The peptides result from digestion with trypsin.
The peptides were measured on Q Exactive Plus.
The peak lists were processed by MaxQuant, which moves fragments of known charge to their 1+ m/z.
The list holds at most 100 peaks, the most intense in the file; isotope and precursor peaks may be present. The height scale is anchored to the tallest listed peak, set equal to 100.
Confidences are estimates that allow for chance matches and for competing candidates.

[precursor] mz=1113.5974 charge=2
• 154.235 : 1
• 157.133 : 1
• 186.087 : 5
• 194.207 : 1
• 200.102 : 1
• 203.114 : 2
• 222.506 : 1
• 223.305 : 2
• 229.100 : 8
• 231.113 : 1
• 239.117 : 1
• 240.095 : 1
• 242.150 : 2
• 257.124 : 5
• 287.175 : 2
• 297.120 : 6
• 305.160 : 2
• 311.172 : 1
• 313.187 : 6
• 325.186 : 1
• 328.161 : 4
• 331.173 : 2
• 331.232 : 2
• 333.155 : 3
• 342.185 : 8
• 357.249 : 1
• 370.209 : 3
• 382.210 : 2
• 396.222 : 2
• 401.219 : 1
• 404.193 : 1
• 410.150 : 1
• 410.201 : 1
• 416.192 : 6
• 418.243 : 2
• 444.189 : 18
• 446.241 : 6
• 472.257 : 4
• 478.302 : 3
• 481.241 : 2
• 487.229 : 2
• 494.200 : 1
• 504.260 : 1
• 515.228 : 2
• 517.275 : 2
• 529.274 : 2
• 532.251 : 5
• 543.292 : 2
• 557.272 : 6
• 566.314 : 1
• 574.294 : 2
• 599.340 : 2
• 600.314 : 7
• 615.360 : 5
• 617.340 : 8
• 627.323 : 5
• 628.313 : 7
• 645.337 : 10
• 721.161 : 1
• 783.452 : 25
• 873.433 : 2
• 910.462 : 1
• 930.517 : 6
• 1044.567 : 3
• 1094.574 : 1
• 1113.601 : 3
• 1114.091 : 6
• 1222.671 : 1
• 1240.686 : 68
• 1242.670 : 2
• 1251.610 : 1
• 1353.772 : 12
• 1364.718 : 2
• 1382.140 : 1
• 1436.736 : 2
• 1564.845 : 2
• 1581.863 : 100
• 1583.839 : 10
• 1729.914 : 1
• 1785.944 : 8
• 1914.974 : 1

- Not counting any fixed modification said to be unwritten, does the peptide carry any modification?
  None.

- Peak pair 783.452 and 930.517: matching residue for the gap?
  gap=147.065; residue=phenylalanine (F); residue mass=147.068

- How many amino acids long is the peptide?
  21 residues in total.

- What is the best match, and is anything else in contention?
  IAQGAGFPMLPVNFPAHFLAK
How sure: 99%
Also possible: nothing close

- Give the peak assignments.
  y14 at 1581.863 | y11 at 1240.686 | y7 at 783.452 | y12 at 1353.772 | b7 at 645.337 | y16 at 1785.944 | int(PM) at 229.100 | a7 at 617.340 | int(PML) at 342.185 | b7-NH3 at 628.313 | b3 at 313.187 | y8 at 930.517 | int(QG) at 186.087 | y5 at 615.360 | b7-H2O at 627.323 | int(AQG) at 257.124 | int(AQGA) at 328.161 | int(GAGF) at 333.155 | y9 at 1044.567 | y4 at 478.302 | precursor++ at 1113.601 | b4 at 370.209 | y14-NH3 at 1564.845 | b9 at 873.433 | y3 at 331.232 | b6-NH3 at 481.241 | int(AQ) at 200.102 | int(PVN) at 311.172 | a2 at 157.133